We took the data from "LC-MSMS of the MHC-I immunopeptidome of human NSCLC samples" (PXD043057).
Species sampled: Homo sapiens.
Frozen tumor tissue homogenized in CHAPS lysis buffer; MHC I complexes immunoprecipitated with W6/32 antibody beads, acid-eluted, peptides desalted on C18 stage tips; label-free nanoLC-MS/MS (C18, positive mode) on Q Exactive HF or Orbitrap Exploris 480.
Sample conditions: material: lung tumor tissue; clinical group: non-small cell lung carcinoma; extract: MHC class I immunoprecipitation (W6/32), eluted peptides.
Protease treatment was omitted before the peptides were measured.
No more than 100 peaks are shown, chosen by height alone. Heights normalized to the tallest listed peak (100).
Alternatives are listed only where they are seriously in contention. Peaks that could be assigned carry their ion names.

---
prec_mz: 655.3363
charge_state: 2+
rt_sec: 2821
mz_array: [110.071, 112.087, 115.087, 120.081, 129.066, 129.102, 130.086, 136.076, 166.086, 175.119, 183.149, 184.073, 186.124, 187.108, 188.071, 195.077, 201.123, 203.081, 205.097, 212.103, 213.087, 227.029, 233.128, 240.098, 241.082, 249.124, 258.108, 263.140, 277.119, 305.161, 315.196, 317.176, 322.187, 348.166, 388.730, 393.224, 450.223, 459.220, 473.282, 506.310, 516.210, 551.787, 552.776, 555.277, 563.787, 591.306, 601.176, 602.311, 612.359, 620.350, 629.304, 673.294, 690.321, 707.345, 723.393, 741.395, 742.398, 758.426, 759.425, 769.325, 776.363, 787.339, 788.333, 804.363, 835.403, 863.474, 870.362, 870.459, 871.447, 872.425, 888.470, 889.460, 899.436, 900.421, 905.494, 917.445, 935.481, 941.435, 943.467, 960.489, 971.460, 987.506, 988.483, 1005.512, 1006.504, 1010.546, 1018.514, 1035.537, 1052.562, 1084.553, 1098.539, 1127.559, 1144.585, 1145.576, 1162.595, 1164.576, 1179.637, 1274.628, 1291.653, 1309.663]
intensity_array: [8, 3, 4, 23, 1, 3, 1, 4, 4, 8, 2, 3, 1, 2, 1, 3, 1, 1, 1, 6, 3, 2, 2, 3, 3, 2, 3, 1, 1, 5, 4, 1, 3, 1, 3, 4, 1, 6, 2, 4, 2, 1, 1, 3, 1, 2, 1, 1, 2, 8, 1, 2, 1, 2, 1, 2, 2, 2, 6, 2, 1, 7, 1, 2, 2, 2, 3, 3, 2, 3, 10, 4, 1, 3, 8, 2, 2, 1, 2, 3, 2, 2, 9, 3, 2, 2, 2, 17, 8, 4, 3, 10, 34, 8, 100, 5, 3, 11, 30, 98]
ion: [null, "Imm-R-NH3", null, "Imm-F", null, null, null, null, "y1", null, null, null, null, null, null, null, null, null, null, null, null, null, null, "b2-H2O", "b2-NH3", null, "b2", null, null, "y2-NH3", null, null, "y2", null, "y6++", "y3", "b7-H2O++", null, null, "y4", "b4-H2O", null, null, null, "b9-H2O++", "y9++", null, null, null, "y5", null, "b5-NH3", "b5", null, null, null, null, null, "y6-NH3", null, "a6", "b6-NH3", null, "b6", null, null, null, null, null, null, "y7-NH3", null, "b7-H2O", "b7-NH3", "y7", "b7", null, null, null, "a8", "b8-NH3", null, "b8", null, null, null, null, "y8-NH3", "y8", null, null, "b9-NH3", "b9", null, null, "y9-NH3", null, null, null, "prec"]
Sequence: QEFERNLARF [99%]
PTMs: none | Elemental formula: C58H88N18O17 | Calculated mass: 1308.6575 Da | Precursor error: +0.4 ppm | Cleavages seen: 9 of 9 | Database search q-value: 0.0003 | Protein match: Nucleolar transcription factor 1 (UBTF, P17480) | Observed mass: 1308.658 Da